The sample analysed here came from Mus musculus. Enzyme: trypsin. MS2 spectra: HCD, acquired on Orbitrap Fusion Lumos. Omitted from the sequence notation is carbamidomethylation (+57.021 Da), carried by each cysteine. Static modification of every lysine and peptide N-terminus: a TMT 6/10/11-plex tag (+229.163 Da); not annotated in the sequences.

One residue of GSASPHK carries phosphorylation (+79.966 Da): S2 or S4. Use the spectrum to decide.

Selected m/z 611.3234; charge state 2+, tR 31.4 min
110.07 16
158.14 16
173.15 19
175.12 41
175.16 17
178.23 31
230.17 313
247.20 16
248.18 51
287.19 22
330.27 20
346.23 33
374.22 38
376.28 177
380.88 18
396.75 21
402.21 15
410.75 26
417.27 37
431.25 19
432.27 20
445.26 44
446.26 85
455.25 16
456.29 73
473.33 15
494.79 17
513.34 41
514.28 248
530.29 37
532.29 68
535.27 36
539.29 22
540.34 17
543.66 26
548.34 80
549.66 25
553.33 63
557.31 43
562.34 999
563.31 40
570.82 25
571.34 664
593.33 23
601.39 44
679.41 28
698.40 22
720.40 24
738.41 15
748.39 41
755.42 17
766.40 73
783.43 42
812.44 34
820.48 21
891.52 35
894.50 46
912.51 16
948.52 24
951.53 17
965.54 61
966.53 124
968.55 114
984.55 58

The modification resides on S4; written in full, GSAS[Phospho]PHK. The evidence from b2 at 374.22 and b3 at 445.26 fits S4 and not S2.

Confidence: 99%
Ions assigned: {"y1": 376.28, "y2": 513.34, "b1": 287.19, "b2": 374.22, "b3": 445.26, "y4-H3PO4": 679.41, "b4-H3PO4": 514.28, "b6-H3PO4": 748.39, "a2": 346.23, "a3": 417.27, "p-H3PO4^2": 562.34, "H immonium": 110.07, "cleaved tag": 230.17}